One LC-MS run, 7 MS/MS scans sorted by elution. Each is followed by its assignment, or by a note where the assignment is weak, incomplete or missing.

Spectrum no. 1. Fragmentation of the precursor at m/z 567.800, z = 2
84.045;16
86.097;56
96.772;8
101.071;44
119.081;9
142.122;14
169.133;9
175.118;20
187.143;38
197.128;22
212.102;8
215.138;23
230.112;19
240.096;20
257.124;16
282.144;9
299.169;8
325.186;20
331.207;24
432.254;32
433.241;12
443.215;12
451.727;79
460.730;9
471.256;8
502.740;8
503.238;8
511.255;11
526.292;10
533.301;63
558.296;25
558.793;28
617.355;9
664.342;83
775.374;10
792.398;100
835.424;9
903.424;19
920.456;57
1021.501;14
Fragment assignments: no ion series assigned
Rank 1: none found

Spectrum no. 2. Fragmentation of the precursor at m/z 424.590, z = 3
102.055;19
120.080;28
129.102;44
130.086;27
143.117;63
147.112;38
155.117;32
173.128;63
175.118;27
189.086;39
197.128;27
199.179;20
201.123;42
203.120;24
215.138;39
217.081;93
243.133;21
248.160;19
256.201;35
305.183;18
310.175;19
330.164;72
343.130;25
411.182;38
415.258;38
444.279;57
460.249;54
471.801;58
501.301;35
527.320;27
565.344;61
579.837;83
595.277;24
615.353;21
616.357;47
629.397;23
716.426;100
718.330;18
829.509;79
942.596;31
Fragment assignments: 102.055 = E immonium; 129.102 = y1-H2O+; 130.086 = y1-NH3+; 147.112 = y1+; 173.128 = a2+; 189.086 = internal SE-CO; 197.128 = internal PV; 201.123 = b2+; 215.138 = internal EL-CO; 217.081 = internal SE; 243.133 = internal EL; 248.160 = y2+; 330.164 = b3+; 415.258 = y7++; 444.279 = y4+; 471.801 = y8++; 527.320 = y9-H2O++; 579.837 = y10++; 629.397 = y5+; 716.426 = y6+; 829.509 = y7+; 942.596 = y8+
Rank 1: LSELLSK[Carbamidomethyl]PVTK
Assignment confidence: 0.70

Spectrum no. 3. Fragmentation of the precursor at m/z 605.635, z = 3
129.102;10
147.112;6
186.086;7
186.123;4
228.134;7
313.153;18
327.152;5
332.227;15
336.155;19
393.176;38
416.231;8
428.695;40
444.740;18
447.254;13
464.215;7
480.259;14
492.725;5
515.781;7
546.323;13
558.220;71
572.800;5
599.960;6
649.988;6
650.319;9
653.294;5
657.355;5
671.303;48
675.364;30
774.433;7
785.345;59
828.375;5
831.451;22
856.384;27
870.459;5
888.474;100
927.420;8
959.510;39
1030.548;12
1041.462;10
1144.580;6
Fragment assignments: 129.102 = y1-H2O+; 147.112 = y1+; 186.086 = internal NA; 186.123 = internal GK; 228.134 = internal IN; 332.227 = y3+; 416.231 = y8++; 444.740 = y9++; 447.254 = y4+; 480.259 = y10++; 515.781 = y11++; 546.323 = y5+; 558.220 = b5+; 572.800 = y12++; 599.960 = precursor-NH3+++; 653.294 = b6-H2O+; 657.355 = y6-H2O+; 671.303 = b6+; 675.364 = y6+; 774.433 = y7+; 785.345 = b7+; 831.451 = y8+; 856.384 = b8+; 870.459 = y9-H2O+; 888.474 = y9+; 927.420 = b9+; 959.510 = y10+; 1030.548 = y11+; 1041.462 = b11+; 1144.580 = y12+
Rank 1: M[Oxidation]AIDE[Dehydrated]INAAGGVEVDGKK
Assignment confidence: 0.45
Other contenders: M[Oxidation]AID[Dehydrated]EINAAGGVEVDGKK, 0.40

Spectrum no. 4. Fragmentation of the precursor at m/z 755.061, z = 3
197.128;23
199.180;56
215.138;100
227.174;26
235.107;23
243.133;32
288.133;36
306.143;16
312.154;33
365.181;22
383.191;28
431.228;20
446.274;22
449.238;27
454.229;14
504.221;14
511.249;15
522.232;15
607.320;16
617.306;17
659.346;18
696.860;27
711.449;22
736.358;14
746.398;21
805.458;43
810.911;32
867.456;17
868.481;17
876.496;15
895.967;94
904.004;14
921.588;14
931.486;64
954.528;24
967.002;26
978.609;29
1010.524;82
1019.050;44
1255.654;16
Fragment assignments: 215.138 = a2+; 243.133 = b2+; 312.154 = b3-H2O+; 383.191 = b4-H2O+; 431.228 = internal APYV; 446.274 = y3+; 454.229 = b5-H2O+; 511.249 = b6-H2O+; 696.860 = y12++; 746.398 = y13++; 805.458 = y6+; 810.911 = y14++; 867.456 = y15++; 876.496 = y7+; 895.967 = y16++; 931.486 = y17++; 967.002 = y18++; 1010.524 = y19++; 1255.654 = y11+
Rank 1: ELSAAGIEVHGGQHAPYVWLK picked at isotope +1
Assignment confidence: 0.99
Chemical formula: C104H156N28O29 | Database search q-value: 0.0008

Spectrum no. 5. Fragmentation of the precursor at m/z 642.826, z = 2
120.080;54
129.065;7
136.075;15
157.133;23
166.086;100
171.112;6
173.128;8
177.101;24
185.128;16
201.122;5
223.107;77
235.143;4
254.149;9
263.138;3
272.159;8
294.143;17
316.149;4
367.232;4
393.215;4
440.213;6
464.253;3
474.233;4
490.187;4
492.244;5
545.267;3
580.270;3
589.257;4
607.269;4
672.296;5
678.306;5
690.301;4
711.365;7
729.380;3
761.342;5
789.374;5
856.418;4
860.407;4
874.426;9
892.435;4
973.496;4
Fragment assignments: 120.080 = F immonium; 129.065 = internal AG; 136.075 = Y immonium; 157.133 = a2+; 166.086 = y1+; 171.112 = internal VA; 173.128 = internal LS-CO; 185.128 = b2+; 201.122 = internal LS; 223.107 = y2+; 235.143 = internal YV-CO; 254.149 = b3-H2O+; 263.138 = internal YV; 272.159 = b3+; 294.143 = y3+; 316.149 = internal SID; 367.232 = b4-H2O+; 393.215 = y4+; 711.365 = b8-H2O+; 729.380 = b8+; 874.426 = b9-H2O+; 892.435 = b9+; 973.496 = b10-H2O+
Rank 1: ALSIDAGTYVAGF
Assignment confidence: 0.99
Chemical formula: C59H89N13O19 | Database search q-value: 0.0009

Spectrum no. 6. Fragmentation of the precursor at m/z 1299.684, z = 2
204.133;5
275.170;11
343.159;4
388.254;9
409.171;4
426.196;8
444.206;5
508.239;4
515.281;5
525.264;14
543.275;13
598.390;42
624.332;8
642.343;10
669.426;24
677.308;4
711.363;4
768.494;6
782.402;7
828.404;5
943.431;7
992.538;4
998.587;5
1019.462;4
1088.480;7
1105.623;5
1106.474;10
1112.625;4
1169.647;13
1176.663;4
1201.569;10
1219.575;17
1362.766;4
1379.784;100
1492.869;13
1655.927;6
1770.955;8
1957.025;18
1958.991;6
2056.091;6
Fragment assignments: no ion series assigned
Rank 1: not identified

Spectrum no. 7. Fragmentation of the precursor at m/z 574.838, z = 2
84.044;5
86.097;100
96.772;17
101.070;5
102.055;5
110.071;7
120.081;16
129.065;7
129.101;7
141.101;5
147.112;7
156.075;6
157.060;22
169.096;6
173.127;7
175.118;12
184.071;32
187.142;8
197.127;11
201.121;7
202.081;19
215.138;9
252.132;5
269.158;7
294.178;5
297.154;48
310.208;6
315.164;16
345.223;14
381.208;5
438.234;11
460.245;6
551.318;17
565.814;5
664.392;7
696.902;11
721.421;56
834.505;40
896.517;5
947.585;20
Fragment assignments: 86.097 = L/I immonium; 120.081 = F immonium; 129.101 = y1-H2O+; 147.112 = y1+; 173.127 = internal SL-CO; 184.071 = b2-H2O+; 201.121 = internal SL; 202.081 = b2+; 294.178 = y2+; 297.154 = b3-H2O+; 315.164 = b3+; 381.208 = y3+; 438.234 = y4+; 551.318 = y5+; 664.392 = y6+; 721.421 = y7+; 834.505 = y8+; 947.585 = y9+
Rank 1: [Carbamidomethyl]-GSLLGIIGSFK
Assignment confidence: 0.70

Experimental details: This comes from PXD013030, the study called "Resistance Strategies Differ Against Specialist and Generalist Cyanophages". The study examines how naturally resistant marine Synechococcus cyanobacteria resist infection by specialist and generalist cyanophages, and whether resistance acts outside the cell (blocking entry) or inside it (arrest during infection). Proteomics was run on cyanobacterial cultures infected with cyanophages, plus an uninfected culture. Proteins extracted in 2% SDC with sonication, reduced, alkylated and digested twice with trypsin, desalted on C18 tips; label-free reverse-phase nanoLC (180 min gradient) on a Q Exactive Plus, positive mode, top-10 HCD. Protein cleavage by trypsin. Fragmentation: HCD.